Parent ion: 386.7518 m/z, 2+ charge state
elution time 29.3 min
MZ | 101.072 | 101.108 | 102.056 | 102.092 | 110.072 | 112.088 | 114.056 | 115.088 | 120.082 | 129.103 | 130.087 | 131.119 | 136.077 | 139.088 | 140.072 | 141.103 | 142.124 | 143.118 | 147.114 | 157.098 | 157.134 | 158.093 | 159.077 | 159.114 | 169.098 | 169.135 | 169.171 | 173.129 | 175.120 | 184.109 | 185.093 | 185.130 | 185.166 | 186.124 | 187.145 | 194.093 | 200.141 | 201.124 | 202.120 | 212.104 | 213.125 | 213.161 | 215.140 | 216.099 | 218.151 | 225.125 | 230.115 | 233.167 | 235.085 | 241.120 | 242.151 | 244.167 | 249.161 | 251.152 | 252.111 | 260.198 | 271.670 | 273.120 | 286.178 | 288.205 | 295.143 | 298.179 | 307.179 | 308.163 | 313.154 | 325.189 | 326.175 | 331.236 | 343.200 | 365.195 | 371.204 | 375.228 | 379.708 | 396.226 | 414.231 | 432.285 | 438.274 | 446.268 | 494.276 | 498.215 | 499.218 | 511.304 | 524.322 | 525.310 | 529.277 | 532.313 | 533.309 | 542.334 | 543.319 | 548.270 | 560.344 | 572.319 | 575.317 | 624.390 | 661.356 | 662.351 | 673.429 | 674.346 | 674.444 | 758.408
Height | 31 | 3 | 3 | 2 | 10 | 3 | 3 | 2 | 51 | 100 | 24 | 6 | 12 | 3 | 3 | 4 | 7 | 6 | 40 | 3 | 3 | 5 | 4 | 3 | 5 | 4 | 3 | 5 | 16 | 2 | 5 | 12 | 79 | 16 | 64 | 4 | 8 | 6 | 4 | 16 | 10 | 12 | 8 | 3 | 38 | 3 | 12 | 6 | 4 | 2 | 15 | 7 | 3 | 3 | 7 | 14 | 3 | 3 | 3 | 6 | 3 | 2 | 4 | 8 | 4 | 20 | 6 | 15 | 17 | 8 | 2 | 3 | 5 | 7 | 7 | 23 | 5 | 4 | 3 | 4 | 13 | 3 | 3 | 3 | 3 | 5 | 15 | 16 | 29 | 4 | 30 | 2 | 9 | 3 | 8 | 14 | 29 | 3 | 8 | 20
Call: VLQTIAK, 0.99
Error: +4.7 ppm
Bond coverage: 6 of 6
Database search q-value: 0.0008
Taxon: Candida albicans
Measured neutral mass: 771.489 Da
Stretches of unproven order: none
Identified fragments: 101.072 [imm(Q)], 101.108 [imm(K)], 129.103 [y1-H2O], 130.087 [y1-NH3], 147.114 [y1], 185.166 [a2], 200.141 [y2-H2O], 201.124 [y2-NH3], 213.161 [b2], 218.151 [y2], 271.670 [y5-H2O(2+)], 286.178 [TIA internal], 325.189 [LQT-H2O internal], 331.236 [y3], 343.200 [LQT internal], 432.285 [y4], 542.334 [y5-H2O], 543.319 [y5-NH3], 560.344 [y5], 673.429 [y6]

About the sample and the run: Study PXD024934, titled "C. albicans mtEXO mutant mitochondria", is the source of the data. The sample originates from Candida albicans. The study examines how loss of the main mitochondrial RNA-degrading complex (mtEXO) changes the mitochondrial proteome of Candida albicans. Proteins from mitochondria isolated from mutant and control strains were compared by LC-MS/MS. Conditions of this sample: material: isolated mitochondria; extract: FASP trypsin digest. Enzyme used for proteolysis: trypsin. Tandem mass spectra were obtained on LTQ Orbitrap Elite by means of HCD fragmentation.